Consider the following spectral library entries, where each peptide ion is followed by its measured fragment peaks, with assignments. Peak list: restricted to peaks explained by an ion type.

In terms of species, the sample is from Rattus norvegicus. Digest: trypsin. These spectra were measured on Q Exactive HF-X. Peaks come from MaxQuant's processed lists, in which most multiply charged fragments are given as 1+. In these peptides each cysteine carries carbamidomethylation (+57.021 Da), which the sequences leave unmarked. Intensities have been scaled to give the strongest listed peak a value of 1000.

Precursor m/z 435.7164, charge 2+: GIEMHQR
102.056 | 118 <imm(E)>
110.071 | 208 <imm(H)>
112.088 | 73 <imm(R-NH3)>
143.118 | 1000 <a2+>
158.094 | 74 <y1-NH3+>
171.113 | 236 <b2+>
175.119 | 453 <y1+>
286.146 | 102 <y4++>
300.152 | 48 <b3+>
303.178 | 130 <y2+>
423.206 | 52 <y3-NH3+>
440.236 | 202 <y3+>
571.279 | 287 <y4+>
682.307 | 116 <y5-H2O+>
683.298 | 68 <y5-NH3+>
700.322 | 524 <y5+>
Confidence: fairly high, 95%

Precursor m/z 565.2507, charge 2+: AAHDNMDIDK
110.072 | 814 <imm(H)>
115.087 | 97 <a2+>
129.103 | 855 <y1-H2O+>
130.086 | 750 <y1-NH3+>
143.083 | 52 <b2+>
147.113 | 1000 <y1+>
244.134 | 42 <y2-H2O+>
245.112 | 50 <y2-NH3+>
262.137 | 475 <y2+>
280.140 | 138 <b3+>
324.129 | 46 <internal AHD>
361.119 | 45 <internal DNM>
375.223 | 217 <y3+>
395.168 | 43 <b4+>
476.148 | 92 <internal DNMD>
481.214 | 41 <a5+>
509.214 | 72 <b5+>
556.248 | 91 <prec-H2O++>
735.337 | 96 <y6+>
850.353 | 201 <y7+>
987.422 | 272 <y8+>
Confidence: high, 99%

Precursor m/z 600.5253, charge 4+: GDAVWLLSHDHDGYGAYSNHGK
110.072 | 690 <imm(H)>
129.103 | 242 <y1-H2O+>
130.087 | 113 <y1-NH3+>
136.076 | 965 <imm(Y)>
143.118 | 367 <internal AV-CO>
145.061 | 182 <a2+>
147.113 | 197 <y1+>
159.092 | 881 <imm(W)>
171.113 | 94 <internal AV>
173.056 | 407 <b2+>
204.134 | 199 <y2+>
216.098 | 140 <a3+>
221.091 | 91 <internal GY>
223.109 | 314 <internal YS-CO>
225.098 | 120 <internal SH>
244.093 | 1000 <b3+>
251.104 | 131 <internal YS>
253.093 | 154 <internal HD>
258.158 | 112 <internal VW-CO>
286.154 | 210 <internal VW>
315.167 | 204 <a4+>
340.125 | 100 <internal SHD>
341.196 | 328 <y3+>
343.159 | 147 <b4+>
455.237 | 108 <y4+>
525.243 | 94 <y5-NH3+>
542.270 | 343 <y5+>
705.325 | 554 <y6+>
776.369 | 114 <y7+>
833.390 | 510 <y8+>
1305.561 | 119 <y12+>
1644.671 | 330 <y15+>
1739.742 | 121 <y16-H2O+>
1757.762 | 246 <y16+>
Confidence: high, 99%

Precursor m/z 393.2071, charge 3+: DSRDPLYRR
112.087 | 82 <imm(R-NH3)>
136.075 | 179 <imm(Y)>
158.094 | 37 <y1-NH3+>
175.119 | 359 <y1+>
247.647 | 21 <y3++>
359.167 | 230 <b3+>
474.194 | 380 <b4+>
477.259 | 123 <y3-NH3+>
494.283 | 39 <y3+>
571.250 | 21 <b5+>
590.345 | 57 <y4-NH3+>
687.397 | 68 <y5-NH3+>
704.420 | 1000 <y5+>
1062.584 | 63 <y8+>
Confidence: high, 99%

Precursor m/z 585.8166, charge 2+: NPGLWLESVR
102.055 | 126 <imm(E)>
158.093 | 73 <y1-NH3+>
159.089 | 269 <imm(W)>
175.119 | 455 <y1+>
184.109 | 149 <a2+>
195.076 | 226 <b2-NH3+>
212.103 | 744 <b2+>
252.097 | 225 <b3-NH3+>
268.166 | 137 <internal PGL>
269.122 | 256 <b3+>
361.221 | 248 <y3+>
365.181 | 115 <b4-NH3+>
490.263 | 455 <y4+>
568.296 | 77 <b5+>
603.350 | 771 <y5+>
789.429 | 1000 <y6+>
902.503 | 465 <y7+>
959.529 | 396 <y8+>
Confidence: high, 99%

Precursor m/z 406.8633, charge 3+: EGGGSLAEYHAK
102.056 | 546 <a1+>
110.072 | 870 <imm(H)>
115.051 | 331 <internal GG>
117.067 | 138 <internal GS-CO>
129.103 | 197 <y1-H2O+>
130.087 | 136 <y1-NH3+>
136.075 | 290 <imm(Y)>
145.061 | 162 <internal GS>
147.113 | 245 <y1+>
157.134 | 225 <internal LA-CO>
169.061 | 1000 <b2-H2O+>
173.093 | 219 <internal AE-CO>
184.073 | 263 <internal GGS-H2O>
185.129 | 103 <internal LA>
201.088 | 122 <internal AE>
201.125 | 178 <y2-NH3+>
202.083 | 241 <internal GGS>
209.102 | 394 <internal HA>
218.150 | 329 <y2+>
226.082 | 104 <b3-H2O+>
283.102 | 193 <b4-H2O+>
301.127 | 382 <internal YH>
315.157 | 90 <y5-H2O++>
337.198 | 95 <y3-H2O+>
355.209 | 612 <y3+>
370.139 | 238 <b5-H2O+>
372.168 | 151 <internal YHA>
501.216 | 460 <b10++>
518.272 | 629 <y4+>
629.309 | 202 <y5-H2O+>
647.316 | 697 <y5+>
718.351 | 229 <y6+>
Confidence: high, 99%